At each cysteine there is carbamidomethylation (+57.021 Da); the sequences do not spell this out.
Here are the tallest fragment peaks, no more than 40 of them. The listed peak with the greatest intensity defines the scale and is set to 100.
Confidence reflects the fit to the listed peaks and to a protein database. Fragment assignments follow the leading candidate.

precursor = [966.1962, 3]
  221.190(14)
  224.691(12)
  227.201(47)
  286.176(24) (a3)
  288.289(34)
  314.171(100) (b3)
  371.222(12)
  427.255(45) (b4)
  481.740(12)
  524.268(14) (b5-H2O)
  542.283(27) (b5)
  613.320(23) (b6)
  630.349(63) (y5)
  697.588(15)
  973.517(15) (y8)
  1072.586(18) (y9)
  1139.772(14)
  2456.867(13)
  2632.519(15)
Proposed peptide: [Formyl]-TALLDAAGVASLLTTAEVVVTEIPKEEK [tentative]
Measured neutral mass: 2895.567 Da

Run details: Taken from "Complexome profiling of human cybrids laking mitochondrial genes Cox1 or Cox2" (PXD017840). Source organism: Homo sapiens. The sample: run type: fraction series; strain: 143B osteosarcoma-derived cybrid; genotype: lacking mitochondrial MT-CO1 (Cox1); extract: blue-native gel slice, in-gel tryptic digest; fraction: 31. Peptides were generated by digestion with trypsin. The fragmentation method was HCD, and the measurements were made on Q Exactive.